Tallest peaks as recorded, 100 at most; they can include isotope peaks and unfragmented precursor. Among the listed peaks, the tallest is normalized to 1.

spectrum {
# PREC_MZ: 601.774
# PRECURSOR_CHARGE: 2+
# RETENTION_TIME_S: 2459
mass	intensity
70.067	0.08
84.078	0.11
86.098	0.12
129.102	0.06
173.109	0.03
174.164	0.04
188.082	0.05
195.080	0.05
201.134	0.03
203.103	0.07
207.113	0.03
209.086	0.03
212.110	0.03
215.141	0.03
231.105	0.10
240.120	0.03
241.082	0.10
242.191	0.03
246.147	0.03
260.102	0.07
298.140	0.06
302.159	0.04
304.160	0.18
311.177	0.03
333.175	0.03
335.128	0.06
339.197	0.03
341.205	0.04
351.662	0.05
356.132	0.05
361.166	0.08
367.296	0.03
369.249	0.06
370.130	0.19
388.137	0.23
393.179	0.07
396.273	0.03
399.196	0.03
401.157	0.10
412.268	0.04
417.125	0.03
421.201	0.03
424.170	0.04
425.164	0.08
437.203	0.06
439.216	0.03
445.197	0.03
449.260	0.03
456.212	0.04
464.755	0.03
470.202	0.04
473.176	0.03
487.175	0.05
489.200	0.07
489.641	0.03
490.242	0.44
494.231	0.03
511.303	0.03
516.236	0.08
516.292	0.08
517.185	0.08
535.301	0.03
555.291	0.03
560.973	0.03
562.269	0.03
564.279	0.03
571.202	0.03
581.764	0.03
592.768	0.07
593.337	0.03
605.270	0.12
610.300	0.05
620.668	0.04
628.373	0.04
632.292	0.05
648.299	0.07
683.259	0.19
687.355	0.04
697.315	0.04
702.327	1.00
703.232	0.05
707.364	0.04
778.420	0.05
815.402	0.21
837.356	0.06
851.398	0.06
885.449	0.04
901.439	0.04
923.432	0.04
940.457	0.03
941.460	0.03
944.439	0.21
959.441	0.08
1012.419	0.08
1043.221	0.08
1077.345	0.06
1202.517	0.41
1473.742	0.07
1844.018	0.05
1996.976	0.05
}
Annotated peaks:
490.242	y3 +ERW
605.270	y4 +D
702.327	y5 +P
351.662	y5^2
815.402	y6 +L
944.439	y7 +E
388.137	b3 +EEE
399.196	y6-H2O^2
241.082	b2-H2O
370.130	b3-H2O
592.768	parent-H2O^2
70.067	immonium P
86.098	immonium L/I
Interpretation: EEELPDERW (confident)
Modified residues: none | Elemental formula: C52H75N13O20 | Theoretical neutral mass: 1201.5251 Da | Intensity explained: 37% | Bond coverage: 5 of 8 | Protein: Phospholipase DDHD1 (DDHD1, Q8NEL9) | Neutral mass: 1201.533 Da

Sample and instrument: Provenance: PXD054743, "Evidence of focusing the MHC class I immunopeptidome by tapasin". Sampled organism(s): Homo sapiens. Was there a digestion step? No, the peptides were measured without protease treatment. Analysis was carried out on TripleTOF 5600.